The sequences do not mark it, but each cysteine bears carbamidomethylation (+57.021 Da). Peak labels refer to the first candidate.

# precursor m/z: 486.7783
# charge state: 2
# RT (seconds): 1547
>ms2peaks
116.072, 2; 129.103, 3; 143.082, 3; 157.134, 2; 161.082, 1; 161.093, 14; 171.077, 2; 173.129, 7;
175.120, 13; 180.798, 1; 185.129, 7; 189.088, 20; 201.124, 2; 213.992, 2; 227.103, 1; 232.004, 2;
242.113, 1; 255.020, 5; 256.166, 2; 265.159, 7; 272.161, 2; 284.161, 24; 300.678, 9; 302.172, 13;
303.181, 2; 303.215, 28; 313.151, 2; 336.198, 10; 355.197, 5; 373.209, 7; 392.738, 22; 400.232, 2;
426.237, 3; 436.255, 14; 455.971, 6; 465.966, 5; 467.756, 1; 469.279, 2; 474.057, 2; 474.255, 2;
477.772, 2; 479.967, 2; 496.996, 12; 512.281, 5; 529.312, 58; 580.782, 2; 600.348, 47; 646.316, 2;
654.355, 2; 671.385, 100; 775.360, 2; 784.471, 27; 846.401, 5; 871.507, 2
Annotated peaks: 143.082 is internal-AA, 157.134 is internal-IA-28, 161.093 is a2, 171.077 is b2-18, 173.129 is internal-SI-28, 175.120 is y1, 185.129 is internal-IA, 189.088 is b2, 201.124 is internal-SI, 227.103 is internal-PE, 256.166 is internal-IAA, 265.159 is y4^2, 272.161 is internal-SIA, 284.161 is b3-18, 300.678 is y5^2, 302.172 is b3, 303.215 is y2, 336.198 is y6^2, 355.197 is b4-18, 373.209 is b4, 392.738 is y7^2, 426.237 is b5-18, 436.255 is y8^2, 477.772 is prec-18^2, 512.281 is y4-17, 529.312 is y4, 600.348 is y5, 654.355 is y6-17, 671.385 is y6, 784.471 is y7, 871.507 is y8
Proposed peptide: TSIAAPEKR, probability 0.99
Modified residues: none | Monoisotopic mass: 971.5400 Da | Mass error: +2.1 ppm

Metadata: Sample organism: Homo sapiens. Proteins were proteolysed with trypsin. Method used for fragmentation: HCD.